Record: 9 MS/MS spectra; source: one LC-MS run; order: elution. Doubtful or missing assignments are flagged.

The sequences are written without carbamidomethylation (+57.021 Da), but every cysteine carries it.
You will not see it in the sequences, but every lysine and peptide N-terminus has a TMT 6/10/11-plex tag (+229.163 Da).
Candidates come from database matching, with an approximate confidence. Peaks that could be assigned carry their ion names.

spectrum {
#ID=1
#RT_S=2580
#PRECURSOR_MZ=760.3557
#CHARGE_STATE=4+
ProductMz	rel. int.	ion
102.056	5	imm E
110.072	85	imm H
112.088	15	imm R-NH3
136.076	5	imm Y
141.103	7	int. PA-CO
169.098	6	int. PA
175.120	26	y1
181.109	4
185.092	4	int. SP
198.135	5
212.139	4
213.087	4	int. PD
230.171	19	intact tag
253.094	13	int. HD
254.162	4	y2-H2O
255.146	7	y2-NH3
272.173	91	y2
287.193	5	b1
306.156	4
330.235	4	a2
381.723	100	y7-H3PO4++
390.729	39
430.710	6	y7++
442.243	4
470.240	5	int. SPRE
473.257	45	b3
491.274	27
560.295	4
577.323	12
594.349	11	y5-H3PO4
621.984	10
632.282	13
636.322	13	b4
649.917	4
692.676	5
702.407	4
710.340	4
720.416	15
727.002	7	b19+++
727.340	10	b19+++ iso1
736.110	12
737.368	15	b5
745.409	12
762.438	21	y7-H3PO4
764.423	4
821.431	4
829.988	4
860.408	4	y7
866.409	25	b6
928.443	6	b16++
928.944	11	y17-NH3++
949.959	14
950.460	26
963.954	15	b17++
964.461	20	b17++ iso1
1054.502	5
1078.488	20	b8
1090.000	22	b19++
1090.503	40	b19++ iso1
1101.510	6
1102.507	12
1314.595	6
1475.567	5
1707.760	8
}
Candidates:
#1 GADYTEPDSPREPPGGAHDPAPRS(ph)PR 0.90
Molecular formula: C123[13C]4H194N38[15N]O46P; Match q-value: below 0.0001

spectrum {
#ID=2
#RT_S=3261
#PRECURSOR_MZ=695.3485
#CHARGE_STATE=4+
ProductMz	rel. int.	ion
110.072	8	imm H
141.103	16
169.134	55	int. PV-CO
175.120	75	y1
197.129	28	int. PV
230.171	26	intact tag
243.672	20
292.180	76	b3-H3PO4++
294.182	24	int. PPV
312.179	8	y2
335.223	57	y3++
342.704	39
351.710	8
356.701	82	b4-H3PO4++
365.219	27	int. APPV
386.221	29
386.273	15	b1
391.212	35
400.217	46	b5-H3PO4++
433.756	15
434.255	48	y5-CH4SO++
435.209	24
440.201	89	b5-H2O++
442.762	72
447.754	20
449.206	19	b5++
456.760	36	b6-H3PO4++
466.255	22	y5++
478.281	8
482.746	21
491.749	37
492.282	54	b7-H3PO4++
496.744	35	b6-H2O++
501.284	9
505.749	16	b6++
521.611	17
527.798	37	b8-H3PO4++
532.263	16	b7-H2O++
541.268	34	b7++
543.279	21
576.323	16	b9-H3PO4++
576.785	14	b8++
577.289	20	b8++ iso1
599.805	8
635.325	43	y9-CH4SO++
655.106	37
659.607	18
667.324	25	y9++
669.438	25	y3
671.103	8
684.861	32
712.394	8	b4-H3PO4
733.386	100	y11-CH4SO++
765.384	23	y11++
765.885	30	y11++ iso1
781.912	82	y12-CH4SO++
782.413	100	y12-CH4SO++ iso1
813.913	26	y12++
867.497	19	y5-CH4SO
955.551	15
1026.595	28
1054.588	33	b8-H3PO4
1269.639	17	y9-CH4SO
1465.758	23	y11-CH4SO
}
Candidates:
#1 RQS(ph)ESIAAPPVASEDM(ox)DKHR 0.98
Molecular formula: C107[13C]8H191N32[15N]2O41PS

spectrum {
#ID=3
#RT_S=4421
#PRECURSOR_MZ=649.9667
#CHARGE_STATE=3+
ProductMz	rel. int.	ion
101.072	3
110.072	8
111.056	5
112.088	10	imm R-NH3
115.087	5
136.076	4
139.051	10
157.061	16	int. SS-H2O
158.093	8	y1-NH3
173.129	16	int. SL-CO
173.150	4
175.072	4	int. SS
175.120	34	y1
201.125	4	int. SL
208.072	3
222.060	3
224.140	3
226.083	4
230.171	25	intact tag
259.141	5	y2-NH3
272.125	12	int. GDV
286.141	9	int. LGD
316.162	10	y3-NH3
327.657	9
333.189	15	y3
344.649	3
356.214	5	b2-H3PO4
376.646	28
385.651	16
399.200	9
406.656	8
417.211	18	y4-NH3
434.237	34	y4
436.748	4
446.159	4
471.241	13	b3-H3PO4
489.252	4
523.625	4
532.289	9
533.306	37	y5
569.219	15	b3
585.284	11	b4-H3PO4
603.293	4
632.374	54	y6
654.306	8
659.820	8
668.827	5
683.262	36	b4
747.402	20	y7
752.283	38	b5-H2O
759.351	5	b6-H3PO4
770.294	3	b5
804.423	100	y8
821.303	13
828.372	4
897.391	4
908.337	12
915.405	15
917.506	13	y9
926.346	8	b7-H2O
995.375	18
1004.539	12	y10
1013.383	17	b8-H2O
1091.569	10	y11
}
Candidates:
#1 S(ph)GDNSSSSLGDVVTGTR 0.99
Molecular formula: C71[13C]4H128N22[15N]O35P; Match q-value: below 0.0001

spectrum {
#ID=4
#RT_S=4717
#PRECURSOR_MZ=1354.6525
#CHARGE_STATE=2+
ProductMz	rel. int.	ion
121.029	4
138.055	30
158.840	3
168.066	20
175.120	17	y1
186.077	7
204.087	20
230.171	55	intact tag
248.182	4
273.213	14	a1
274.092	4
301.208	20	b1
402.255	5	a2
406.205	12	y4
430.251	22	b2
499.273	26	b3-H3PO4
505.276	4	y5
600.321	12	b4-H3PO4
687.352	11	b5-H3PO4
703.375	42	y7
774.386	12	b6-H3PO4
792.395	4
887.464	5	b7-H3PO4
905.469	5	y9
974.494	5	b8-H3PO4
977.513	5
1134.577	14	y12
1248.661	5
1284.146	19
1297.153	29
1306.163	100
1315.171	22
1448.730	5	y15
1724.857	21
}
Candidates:
#1 AES(ph)TSSISSTNSLSAATTPTVGSSR 0.60
#2 AESTSSIS(ph)STNSLSAATTPTVGSSR 0.15
#3 AESTSSISS(ph)TNSLSAATTPTVGSSR 0.05
#4 something unlisted 0.20
Too few site-determining ions to place the modification firmly.

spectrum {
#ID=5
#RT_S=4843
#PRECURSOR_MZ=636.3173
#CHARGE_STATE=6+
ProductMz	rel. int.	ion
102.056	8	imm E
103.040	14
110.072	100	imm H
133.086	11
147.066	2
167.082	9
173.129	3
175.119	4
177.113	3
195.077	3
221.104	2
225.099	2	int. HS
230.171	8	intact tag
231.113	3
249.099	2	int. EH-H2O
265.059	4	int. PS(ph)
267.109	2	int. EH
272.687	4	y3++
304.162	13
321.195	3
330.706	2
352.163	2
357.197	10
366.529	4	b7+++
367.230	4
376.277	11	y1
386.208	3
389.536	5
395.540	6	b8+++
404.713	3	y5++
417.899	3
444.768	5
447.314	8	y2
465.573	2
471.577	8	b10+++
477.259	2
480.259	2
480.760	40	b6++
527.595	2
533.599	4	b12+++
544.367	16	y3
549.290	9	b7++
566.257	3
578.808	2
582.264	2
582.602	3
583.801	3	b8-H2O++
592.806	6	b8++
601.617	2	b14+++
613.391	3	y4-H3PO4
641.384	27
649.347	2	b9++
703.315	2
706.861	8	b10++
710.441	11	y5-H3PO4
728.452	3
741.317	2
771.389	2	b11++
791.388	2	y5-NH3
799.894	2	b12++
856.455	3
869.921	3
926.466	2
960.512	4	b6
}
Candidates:
#1 RPFTNDHSLDEGM(ox)GLVHSNTATEHIPS(ph)PAK 0.80
#2 something unlisted 0.20

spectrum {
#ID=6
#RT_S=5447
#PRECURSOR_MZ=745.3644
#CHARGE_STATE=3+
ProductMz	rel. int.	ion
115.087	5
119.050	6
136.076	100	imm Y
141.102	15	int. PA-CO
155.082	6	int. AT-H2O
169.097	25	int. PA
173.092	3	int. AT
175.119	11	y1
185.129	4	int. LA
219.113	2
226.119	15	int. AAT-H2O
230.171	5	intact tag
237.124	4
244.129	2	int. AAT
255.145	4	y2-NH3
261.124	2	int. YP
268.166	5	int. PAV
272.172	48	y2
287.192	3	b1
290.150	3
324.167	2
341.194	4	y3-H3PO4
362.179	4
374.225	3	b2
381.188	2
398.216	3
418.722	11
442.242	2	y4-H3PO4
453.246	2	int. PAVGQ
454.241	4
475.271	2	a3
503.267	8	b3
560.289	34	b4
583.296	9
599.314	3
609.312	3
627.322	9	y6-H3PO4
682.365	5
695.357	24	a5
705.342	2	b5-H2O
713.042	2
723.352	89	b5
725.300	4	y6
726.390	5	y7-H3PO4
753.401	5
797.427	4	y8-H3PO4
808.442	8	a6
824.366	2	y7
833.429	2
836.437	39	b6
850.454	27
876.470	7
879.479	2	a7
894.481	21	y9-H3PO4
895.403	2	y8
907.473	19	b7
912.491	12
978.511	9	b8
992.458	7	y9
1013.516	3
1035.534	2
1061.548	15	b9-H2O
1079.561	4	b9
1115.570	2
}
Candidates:
#1 GSEGYLAATYPAVGQTS(ph)PR 0.98
Molecular formula: C92[13C]4H150N24[15N]O34P; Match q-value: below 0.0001

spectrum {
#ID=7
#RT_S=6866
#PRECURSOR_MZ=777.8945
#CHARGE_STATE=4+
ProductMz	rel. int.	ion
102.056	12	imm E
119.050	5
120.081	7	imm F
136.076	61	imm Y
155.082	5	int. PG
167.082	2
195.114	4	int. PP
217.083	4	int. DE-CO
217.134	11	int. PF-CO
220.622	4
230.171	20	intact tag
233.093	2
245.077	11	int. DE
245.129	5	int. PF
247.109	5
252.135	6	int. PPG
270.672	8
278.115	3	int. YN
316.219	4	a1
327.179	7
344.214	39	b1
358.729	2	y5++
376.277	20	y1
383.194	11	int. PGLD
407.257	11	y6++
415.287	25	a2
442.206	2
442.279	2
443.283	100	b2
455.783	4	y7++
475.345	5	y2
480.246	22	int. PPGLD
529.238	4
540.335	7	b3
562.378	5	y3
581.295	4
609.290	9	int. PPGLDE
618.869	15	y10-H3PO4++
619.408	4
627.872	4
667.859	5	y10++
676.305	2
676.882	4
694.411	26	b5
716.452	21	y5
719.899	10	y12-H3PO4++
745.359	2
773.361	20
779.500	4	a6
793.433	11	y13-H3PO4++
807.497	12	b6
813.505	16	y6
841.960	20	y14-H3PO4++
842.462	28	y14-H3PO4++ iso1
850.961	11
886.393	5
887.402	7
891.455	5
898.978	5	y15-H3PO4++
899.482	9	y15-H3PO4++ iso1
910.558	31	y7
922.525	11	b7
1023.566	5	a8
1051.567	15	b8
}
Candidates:
#1 NVPPGLDEYNPFSDSRT(ph)PPPGSVK 0.75
#2 NVPPGLDEYNPFSDS(ph)RTPPPGSVK 0.15
Too few site-determining ions to place the modification firmly.

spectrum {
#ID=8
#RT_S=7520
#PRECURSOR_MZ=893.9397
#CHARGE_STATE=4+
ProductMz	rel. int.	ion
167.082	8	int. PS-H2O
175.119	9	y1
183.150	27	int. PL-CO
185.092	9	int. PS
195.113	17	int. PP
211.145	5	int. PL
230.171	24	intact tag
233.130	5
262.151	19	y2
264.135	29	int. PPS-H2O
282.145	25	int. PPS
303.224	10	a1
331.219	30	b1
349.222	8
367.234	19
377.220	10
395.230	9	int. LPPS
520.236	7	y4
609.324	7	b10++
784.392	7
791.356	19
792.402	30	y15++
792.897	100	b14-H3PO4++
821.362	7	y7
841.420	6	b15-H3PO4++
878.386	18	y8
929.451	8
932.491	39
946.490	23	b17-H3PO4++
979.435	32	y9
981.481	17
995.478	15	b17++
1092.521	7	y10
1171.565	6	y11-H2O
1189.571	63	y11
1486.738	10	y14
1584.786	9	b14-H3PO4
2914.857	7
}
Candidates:
#1 TPASSSETARPSNS(ph)PPLPPSLPLTGTAEEESR 0.50
#2 TPAS(ph)SSETARPSNSPPLPPSLPLTGTAEEESR 0.10
#3 TPASSSETARPS(ph)NSPPLPPSLPLTGTAEEESR 0.10
#4 TPASS(ph)SETARPSNSPPLPPSLPLTGTAEEESR 0.05
#5 something unlisted 0.25
Too few site-determining ions to place the modification firmly.

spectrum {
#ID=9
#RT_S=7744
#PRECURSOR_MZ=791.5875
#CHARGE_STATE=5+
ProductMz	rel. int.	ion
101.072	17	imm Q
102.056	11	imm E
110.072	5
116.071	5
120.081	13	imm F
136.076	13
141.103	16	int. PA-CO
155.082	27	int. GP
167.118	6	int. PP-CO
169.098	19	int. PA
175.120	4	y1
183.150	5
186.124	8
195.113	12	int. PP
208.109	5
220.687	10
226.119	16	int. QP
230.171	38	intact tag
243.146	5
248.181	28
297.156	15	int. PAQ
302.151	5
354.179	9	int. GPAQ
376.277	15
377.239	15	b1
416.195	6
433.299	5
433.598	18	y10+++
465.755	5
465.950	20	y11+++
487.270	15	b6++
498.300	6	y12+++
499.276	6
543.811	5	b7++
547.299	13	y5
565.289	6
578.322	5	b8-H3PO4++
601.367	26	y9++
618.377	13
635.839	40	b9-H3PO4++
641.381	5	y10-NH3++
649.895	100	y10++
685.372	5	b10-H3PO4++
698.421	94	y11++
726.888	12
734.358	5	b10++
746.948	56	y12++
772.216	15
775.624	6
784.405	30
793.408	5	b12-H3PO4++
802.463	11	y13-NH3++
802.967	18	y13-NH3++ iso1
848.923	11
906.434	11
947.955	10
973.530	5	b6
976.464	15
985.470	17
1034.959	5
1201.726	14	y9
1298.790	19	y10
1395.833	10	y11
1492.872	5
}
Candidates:
#1 FPVREDLS(ph)DVTDEDT(ph)GPAQPPPPSKLPGAFR 0.85
#2 something unlisted 0.15
Molecular formula: C164[13C]8H269N41[15N]2O59P2

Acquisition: Origin (species): Mus musculus. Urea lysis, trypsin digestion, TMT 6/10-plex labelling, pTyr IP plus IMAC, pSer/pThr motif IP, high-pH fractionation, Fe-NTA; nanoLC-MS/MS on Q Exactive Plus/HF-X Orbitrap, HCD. The sample: method: TMT labelled, phosphopeptide enrichment, LC-MS/MS. Protease: trypsin. Note that fragmentation was by HCD.